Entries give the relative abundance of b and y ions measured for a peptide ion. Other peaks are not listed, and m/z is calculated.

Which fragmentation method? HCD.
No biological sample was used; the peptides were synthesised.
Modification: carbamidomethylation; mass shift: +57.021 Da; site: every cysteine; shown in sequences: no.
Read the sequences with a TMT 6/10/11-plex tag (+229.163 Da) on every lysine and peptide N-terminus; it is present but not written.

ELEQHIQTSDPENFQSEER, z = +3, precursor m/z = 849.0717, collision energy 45
175.119 <23> [y1]
304.162 <16> [y2]
359.213 <48> [b1]
433.204 <2> [y3]
433.732 <12> [b5++]
472.297 <41> [b2]
520.236 <6> [y4]
554.303 <1> [b7++]
601.339 <100> [b3]
648.295 <3> [y5]
729.398 <89> [b4]
795.363 <4> [y6]
866.457 <8> [b5]
909.406 <7> [y7]
1038.449 <2> [y8]
1135.501 <22> [y9]

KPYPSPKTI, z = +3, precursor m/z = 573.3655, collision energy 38
233.150 <3> [y2]
294.218 <84> [b1++]
342.744 <15> [b2++]
344.234 <11> [y4++]
387.750 <3> [y5++]
424.276 <100> [b3++]
436.276 <16> [y6++]
472.802 <5> [b4++]
516.318 <46> [b5++]
517.808 <3> [y7++]
564.845 <1> [b6++]
566.334 <3> [y8++]
587.428 <45> [b1]
590.407 <7> [y3]
684.481 <1> [b2]
687.460 <61> [y4]
774.492 <16> [y5]
847.544 <10> [b3]
871.545 <50> [y6]
1031.629 <5> [b5]
1034.608 <4> [y7]
1131.661 <27> [y8]

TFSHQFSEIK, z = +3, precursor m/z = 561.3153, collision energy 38
331.218 <12> [b1]
351.692 <35> [b4++]
376.276 <91> [y1]
415.722 <73> [b5++]
478.286 <26> [b2]
489.256 <9> [b6++]
489.360 <58> [y2]
532.772 <7> [b7++]
565.318 <100> [b3]
618.402 <29> [y3]
702.377 <63> [b4]
705.434 <69> [y4]
830.436 <5> [b5]
852.503 <47> [y5]

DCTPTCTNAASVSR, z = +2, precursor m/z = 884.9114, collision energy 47
175.119 <60> [y1]
262.151 <17> [y2]
345.197 <100> [b1]
361.219 <9> [y3]
448.251 <10> [y4]
505.228 <48> [b2]
519.289 <9> [y5]
590.326 <10> [y6]
606.275 <60> [b3]
703.328 <1> [b4]
704.369 <7> [y7]
804.376 <17> [b5]
805.416 <7> [y8]
964.407 <5> [b6]
965.447 <5> [y9]
1065.454 <2> [b7]
1066.495 <2> [y10]
1163.547 <9> [y11]
1179.497 <3> [b8]
1424.626 <3> [y13]

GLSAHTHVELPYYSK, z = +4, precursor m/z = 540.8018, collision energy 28
232.158 <5> [y2++]
313.689 <8> [y3++]
376.276 <23> [y1]
387.879 <6> [b9+++]
425.573 <18> [b10+++]
443.747 <8> [y5++]
457.924 <12> [b11+++]
463.308 <72> [y2]
467.259 <9> [b7++]
487.308 <1> [b3]
516.793 <12> [b8++]
581.314 <47> [b9++]
626.371 <38> [y3]
637.856 <100> [b10++]
686.383 <8> [b11++]
695.404 <1> [b5]
767.914 <28> [b12++]
789.434 <5> [y4]
849.446 <1> [b13++]

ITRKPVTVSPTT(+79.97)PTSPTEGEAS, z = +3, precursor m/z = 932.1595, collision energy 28
106.050 <5> [y1]
177.087 <22> [y2]
343.254 <8> [b1]
479.334 <21> [b4++]
577.395 <15> [b6++]
627.919 <14> [b7++]
677.453 <38> [b8++]
690.294 <12> [y7]
720.969 <100> [b9++]
777.326 <3> [y8]
820.019 <86> [b11++]
910.526 <100> [b12++]
975.427 <8> [y10]
1009.576 <46> [b14++]
1053.092 <91> [b15++]
1101.619 <3> [b16++]
1245.174 <15> [b19++]
1309.696 <11> [b20++]
1440.930 <15> [b9]

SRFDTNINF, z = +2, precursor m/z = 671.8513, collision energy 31
166.086 <6> [y1]
280.129 <13> [y2]
368.203 <38> [b4++]
418.727 <4> [b5++]
473.303 <2> [b2]
475.748 <43> [b6++]
507.256 <1> [y4]
532.290 <37> [b7++]
589.312 <100> [b8++]
735.399 <16> [b4]
836.446 <3> [b5]
950.489 <34> [b6]
1026.500 <2> [y8]
1063.573 <20> [b7]
1177.616 <7> [b8]

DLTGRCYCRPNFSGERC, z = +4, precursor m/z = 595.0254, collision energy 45
179.048 <33> [y1]
335.150 <20> [y2]
345.197 <100> [b1]
386.729 <17> [b5++]
458.281 <37> [b2]
464.192 <3> [y3]
466.745 <12> [b6++]
471.231 <2> [b9+++]
503.582 <1> [b10+++]
521.214 <23> [y4]
541.596 <5> [b11+++]
548.276 <10> [b7++]
559.329 <15> [b3]
561.759 <8> [y9++]
608.246 <25> [y5]
616.350 <10> [b4]
619.629 <2> [b13+++]
628.292 <12> [b8++]
638.636 <4> [b14+++]
641.774 <4> [y10++]
678.301 <3> [y16+++]
681.651 <4> [b15+++]
723.306 <12> [y11++]
754.869 <2> [b10++]
869.357 <6> [y7]
928.940 <2> [b13++]
966.410 <15> [y8]

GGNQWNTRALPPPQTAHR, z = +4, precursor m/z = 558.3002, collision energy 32
175.119 <3> [y1]
312.178 <2> [y2]
355.191 <2> [y6++]
383.215 <3> [y3]
403.717 <4> [y7++]
452.243 <5> [y8++]
484.263 <13> [y4]
572.296 <3> [b8++]
586.315 <3> [b4]
607.815 <31> [b9++]
612.321 <8> [y5]
664.357 <100> [b10++]
709.374 <27> [y6]
712.883 <3> [b11++]
729.900 <1> [y13++]
761.410 <1> [b12++]
806.427 <7> [y7]
873.966 <2> [b14++]
903.480 <2> [y8]